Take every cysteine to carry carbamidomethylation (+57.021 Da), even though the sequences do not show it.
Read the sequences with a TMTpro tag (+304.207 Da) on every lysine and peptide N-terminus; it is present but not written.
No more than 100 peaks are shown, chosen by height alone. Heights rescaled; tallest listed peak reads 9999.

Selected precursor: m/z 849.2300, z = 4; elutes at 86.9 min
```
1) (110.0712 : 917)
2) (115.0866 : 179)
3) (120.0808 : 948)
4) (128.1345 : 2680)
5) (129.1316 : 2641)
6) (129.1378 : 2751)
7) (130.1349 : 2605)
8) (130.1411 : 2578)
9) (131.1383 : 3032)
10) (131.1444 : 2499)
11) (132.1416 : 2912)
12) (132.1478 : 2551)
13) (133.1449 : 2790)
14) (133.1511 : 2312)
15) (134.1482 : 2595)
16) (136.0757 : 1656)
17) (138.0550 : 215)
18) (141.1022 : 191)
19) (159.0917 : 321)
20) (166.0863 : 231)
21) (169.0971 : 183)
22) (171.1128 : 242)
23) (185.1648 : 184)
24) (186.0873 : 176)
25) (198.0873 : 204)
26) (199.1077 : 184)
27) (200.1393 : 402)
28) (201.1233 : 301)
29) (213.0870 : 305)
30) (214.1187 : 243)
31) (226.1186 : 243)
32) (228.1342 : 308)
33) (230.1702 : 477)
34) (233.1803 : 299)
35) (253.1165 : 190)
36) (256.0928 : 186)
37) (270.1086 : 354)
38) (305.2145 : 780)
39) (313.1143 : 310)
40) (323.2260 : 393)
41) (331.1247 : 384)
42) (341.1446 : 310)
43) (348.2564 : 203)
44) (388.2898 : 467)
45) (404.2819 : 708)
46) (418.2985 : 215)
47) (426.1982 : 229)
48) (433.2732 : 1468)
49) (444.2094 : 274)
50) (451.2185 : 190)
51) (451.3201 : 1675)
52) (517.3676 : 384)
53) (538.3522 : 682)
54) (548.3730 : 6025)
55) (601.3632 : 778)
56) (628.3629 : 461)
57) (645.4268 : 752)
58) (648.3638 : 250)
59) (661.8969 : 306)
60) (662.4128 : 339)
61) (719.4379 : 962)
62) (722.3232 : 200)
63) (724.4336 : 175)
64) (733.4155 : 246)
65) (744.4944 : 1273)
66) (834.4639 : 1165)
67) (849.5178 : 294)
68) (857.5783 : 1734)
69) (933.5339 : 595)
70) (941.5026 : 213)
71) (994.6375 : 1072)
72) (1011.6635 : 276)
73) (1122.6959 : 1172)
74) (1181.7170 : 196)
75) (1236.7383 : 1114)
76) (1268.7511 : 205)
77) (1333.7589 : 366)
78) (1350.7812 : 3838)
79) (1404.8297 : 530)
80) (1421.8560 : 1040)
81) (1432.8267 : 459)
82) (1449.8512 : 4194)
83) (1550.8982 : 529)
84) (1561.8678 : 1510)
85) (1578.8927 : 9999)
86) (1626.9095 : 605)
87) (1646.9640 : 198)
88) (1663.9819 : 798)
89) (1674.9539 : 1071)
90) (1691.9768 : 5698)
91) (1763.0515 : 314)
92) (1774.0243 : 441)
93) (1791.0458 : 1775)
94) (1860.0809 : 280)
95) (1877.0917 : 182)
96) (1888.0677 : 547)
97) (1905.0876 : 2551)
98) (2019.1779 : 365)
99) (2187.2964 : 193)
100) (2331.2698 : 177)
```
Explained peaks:
451.3201: y1 +K
548.3730: y2 +P
662.4128: y3 +N
719.4379: y4 +G
834.4639: y5 +D
933.5339: y6 +V
404.2819: b1 +V
517.3676: b2 +L
645.4268: b3 +Q
744.4944: b4 +V
857.5783: b5 +L
994.6375: b6 +H
1122.6959: b7 +Q
1236.7383: b8 +N
1350.7812: b9 +N
1449.8512: b10 +V
1578.8927: b11 +E
1691.9768: b12 +L
1791.0458: b13 +V
1905.0876: b14 +N
1333.7589: b9-NH3
1432.8267: b10-NH3
1561.8678: b11-NH3
1674.9539: b12-NH3
1774.0243: b13-NH3
1888.0677: b14-NH3
2331.2698: b19-NH3
1421.8560: a10
1550.8982: a11
1663.9819: a12
1763.0515: a13
1877.0917: a14
171.1128: internal-IG
200.1393: internal-QV-CO
214.1187: internal-NV
228.1342: internal-QV
331.1247: internal-GGTD
110.0712: imm. H
305.2145: tag ion
128.1345: reporter
129.1316: reporter
129.1378: reporter
130.1349: reporter
130.1411: reporter
131.1383: reporter
131.1444: reporter
132.1416: reporter
132.1478: reporter
133.1449: reporter
133.1511: reporter
134.1482: reporter
Top hit: VLQVLHQNNVELVNIGGTDIVDGNPK, 0.99
Modified residues: only the fixed ones
Elemental formula: C137[13C]14H251N37[15N]4O46
Matched intensity: 84%
Bonds covered: 20 of 25
Source protein: Utrophin (Utrn, G3V7L1)
Protein positions: 96-121
Residues whose order the peaks leave open: I15-I20

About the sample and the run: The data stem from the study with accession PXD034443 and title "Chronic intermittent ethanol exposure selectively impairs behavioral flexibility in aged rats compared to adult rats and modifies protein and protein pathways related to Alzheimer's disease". The sample is from Rattus norvegicus. The sample: material: hippocampus; time: aged (70 weeks old at start); tmt mix: ethanol gavage and water gavage rats; fraction: 9. The digest was prepared with trypsin. Acquired on Q Exactive HF.